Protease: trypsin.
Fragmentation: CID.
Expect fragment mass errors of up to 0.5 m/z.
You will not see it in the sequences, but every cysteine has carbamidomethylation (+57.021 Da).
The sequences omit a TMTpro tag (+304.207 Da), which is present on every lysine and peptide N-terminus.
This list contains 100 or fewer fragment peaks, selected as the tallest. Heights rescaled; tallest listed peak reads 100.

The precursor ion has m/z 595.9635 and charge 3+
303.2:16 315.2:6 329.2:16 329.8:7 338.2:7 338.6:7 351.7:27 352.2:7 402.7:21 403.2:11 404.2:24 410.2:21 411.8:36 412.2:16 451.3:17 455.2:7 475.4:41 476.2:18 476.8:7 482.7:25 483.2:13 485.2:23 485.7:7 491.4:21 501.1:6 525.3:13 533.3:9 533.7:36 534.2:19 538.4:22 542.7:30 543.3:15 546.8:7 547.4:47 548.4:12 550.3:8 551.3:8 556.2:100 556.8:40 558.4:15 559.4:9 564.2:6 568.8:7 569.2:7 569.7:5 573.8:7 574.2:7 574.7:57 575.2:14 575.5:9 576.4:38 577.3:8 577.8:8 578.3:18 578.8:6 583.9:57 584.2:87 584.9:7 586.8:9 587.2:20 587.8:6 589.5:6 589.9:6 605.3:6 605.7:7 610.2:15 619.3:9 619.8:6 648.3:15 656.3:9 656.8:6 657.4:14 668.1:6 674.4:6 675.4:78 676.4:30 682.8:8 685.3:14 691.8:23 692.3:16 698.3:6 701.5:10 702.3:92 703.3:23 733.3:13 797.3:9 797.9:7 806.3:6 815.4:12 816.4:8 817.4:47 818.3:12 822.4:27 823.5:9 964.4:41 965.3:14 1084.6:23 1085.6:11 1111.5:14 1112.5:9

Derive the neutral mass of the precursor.
By the relation M = (m/z − 1.00728) × 3, M is 1784.869 Da.

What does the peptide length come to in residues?
Peptide length = 13 residues.

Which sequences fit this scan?
1. AVTVM(ox)M(ox)DPNSTQR (prob. 0.99)

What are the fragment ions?
303.2  y2
351.7  y6 2+
404.2  y3
475.4  b2
476.2  b2 M+1
482.7  y8 2+
485.2  b6 2+
491.4  y4
533.7  b7-H2O 2+
542.7  b7 2+
556.2  y9 2+
576.4  b3
577.3  b3 M+1
605.3  y5
605.7  y10 2+
648.3  b9 2+
656.3  y11 2+
657.4  b4-H2O
675.4  b4
676.4  b4 M+1
691.8  b10 2+
702.3  y6
703.3  y6 M+1
733.3  b11-H2O 2+
817.4  y7
818.3  y7 M+1
822.4  b5
823.5  b5 M+1
964.4  y8
965.3  y8 M+1
1084.6  b7
1085.6  b7 M+1
1111.5  y9
1112.5  y9 M+1

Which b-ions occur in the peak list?
b2, b3, b4, b5, b6, b7, b9 and b10.

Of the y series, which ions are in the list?
y2, y3, y4, y5, y6, y7, y8, y9, y10 and y11.

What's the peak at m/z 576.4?
Ion b3 is the peak at m/z 576.4: the first 3 residues (AVT), charge 1+.